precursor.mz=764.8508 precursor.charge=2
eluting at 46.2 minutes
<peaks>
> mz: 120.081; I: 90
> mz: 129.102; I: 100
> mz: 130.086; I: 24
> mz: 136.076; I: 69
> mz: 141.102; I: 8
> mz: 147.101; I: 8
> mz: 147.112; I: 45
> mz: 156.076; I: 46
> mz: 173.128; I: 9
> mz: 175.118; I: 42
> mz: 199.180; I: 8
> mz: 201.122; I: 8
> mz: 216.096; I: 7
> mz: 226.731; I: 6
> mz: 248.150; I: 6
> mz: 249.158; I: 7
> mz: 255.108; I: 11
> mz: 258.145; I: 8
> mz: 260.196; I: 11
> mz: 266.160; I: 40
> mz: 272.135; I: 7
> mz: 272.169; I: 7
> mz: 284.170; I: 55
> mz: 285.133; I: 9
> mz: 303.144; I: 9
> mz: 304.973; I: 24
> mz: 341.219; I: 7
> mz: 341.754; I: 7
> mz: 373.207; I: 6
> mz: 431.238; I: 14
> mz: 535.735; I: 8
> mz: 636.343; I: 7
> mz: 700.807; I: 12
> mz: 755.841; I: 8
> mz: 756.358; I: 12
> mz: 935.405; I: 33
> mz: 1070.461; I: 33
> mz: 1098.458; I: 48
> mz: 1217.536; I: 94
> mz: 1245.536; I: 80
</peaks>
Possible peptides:
1. MGFRDEAAGYFHK: probable, 90%
Formula: C69H97N19O19S
Intensity explained: 73%
Backbone bonds with an ion: 4 of 12
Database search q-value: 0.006
Source protein: Protein arginine N-methyltransferase 9 (Prmt9, Q3U3W5)
Neutral mass: 1527.687 Da
Order taken from the database: M1-G9
Fragment ions: 120.08: imm(F), 129.10: y1-H2O, 130.09: y1-NH3, 136.08: imm(Y), 147.11: y1, 266.16: y2-H2O, 272.14: int RD, 284.17: y2, 285.13: int FH, 431.24: y3, 755.84: precursor-H2O++, 935.41: b9, 1070.46: a10, 1098.46: b10, 1217.54: a11, 1245.54: b11

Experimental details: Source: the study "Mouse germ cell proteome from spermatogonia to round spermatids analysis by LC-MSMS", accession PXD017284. Sample source (organism): Mus musculus. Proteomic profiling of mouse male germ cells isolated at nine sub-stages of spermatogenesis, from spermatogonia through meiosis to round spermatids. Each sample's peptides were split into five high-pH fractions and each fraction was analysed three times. Sample details: material: male germ cells; fraction: fraction 3. Digested with trypsin. Tandem mass spectra were obtained on Q Exactive HF by means of HCD fragmentation.